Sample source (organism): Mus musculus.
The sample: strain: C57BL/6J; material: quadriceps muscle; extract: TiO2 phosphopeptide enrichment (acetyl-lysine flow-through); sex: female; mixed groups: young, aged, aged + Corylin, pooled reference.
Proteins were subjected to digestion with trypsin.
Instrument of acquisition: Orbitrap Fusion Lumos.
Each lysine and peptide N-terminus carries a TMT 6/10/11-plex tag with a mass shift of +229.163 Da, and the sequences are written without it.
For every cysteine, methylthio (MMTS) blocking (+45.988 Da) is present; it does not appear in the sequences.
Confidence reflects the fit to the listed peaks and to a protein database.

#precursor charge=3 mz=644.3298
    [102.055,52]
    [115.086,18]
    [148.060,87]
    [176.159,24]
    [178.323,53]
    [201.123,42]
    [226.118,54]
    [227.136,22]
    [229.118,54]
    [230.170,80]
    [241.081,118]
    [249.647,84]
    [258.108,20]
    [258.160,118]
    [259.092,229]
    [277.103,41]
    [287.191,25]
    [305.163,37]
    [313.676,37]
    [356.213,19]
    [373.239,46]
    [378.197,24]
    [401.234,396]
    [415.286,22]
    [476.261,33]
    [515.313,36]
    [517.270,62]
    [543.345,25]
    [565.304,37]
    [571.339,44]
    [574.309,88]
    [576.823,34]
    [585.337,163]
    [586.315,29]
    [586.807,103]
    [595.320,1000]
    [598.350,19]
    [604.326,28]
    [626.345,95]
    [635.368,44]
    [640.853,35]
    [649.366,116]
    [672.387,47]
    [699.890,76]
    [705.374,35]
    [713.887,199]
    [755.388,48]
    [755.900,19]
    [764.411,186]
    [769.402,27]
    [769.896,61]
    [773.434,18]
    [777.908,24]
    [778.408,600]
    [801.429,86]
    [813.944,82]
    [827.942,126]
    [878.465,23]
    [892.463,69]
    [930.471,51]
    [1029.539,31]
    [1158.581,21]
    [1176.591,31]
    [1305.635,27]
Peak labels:
148.06: y1 +E
277.10: y2 +E
1176.59: y8
1305.64: y9 +E
287.19: b1 +G
401.23: b2 +N
626.35: b4 +PQ
755.39: b5 +E
585.34: b7++ +GK
649.37: b8++ +Q
713.89: b9++ +E
778.41: b10++ +E
827.94: b11++ +V
892.46: b12++ +E
259.09: y2-H2O
1158.58: y8-H2O
576.82: b7-NH3++
640.85: b8-NH3++
705.37: b9-NH3++
769.40: b10-H2O++
769.90: b10-NH3++
373.24: a2
598.35: a4
201.12: int EV-CO
226.12: int PQ
229.12: int EV
258.11: int QE
415.29: int GK
543.35: int GKQ
672.39: int QEGK
102.06: imm. E
230.17: tag ion
Proposed peptide: GNPQEGKQEEVEE
Confidence in the match: firm, 99%
Other contenders: none in contention
Mods: only the fixed ones
Theoretical neutral mass: 1929.9685 Da
Protein's organism: Mus musculus
Termini: one end was not made by the enzyme
Residues whose order the peaks leave open: P3-Q4, G6-K7